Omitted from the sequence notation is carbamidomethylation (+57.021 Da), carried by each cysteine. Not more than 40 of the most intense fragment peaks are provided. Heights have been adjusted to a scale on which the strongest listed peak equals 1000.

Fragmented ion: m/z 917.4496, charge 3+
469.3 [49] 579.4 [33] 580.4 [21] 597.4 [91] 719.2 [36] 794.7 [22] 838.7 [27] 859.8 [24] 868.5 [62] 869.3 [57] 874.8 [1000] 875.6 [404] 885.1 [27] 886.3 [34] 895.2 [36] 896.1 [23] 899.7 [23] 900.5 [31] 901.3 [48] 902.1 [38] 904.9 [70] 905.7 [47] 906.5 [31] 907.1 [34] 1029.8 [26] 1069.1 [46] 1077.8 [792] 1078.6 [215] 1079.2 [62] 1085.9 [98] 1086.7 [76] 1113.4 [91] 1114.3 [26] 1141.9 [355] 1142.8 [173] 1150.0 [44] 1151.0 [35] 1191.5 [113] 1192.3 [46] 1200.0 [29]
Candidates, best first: {"GAP[Oxidation]GAVGAPGPAGANGDRGEAGPAGPAGPAGPR": "35%"}
Identified fragments:
469.3 → b6
597.4 → b8
838.7 → b20^2
874.8 → y31^3
1077.8 → y25^2
1113.4 → y26^2
1141.9 → y27^2
1191.5 → y28^2

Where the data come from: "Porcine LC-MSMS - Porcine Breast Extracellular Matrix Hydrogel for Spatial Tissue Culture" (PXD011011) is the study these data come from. Sample source (organism): Sus scrofa domesticus. Sample details: material: decellularized breast fatty tissue extracellular matrix. Protease used: trypsin. Instrument for these spectra: LTQ Orbitrap Elite. The fragment scans are low resolution (about ±0.5 m/z).